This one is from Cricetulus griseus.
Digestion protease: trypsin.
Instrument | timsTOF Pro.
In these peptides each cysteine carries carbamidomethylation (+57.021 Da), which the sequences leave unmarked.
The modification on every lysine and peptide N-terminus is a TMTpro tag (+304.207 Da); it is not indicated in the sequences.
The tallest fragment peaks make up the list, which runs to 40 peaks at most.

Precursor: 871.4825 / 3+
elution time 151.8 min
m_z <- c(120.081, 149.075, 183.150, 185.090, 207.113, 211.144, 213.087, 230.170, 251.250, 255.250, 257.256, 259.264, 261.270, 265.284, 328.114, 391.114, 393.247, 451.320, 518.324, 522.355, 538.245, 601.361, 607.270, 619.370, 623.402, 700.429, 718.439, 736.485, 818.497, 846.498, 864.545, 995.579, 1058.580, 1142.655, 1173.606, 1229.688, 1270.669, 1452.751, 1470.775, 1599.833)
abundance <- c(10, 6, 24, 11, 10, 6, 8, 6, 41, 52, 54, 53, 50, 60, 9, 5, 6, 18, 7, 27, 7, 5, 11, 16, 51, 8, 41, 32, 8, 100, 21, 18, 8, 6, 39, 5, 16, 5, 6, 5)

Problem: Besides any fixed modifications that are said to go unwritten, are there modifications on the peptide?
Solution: No.

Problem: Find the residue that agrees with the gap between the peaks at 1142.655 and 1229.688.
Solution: A gap of 87.033 fits serine (S), residue mass 87.032.

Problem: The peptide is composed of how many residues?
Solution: Residues: 18.

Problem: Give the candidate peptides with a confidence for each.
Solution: NVTVQPDDPISFMQLTAK 99%

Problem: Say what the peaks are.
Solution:
- y1+, 451.32
- y2+, 522.36
- y3+, 623.40
- y4+, 736.49
- y5+, 864.55
- y6+, 995.58
- y7+, 1142.66
- y8+, 1229.69
- b2+, 518.32
- b3+, 619.37
- b4+, 718.44
- b5+, 846.50
- b7+, 1058.58
- b8+, 1173.61
- b9+, 1270.67
- b11+, 1470.78
- b3-H2O+, 601.36
- b4-H2O+, 700.43
- b11-H2O+, 1452.75
- b12-H2O+, 1599.83
- internal PI-CO, 183.15
- internal PD-CO, 185.09
- internal PI, 211.14
- internal PD, 213.09
- internal PDD, 328.11
- imm. F, 120.08

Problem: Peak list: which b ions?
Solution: b2, b3, b4, b5, b7, b8, b9 and b11.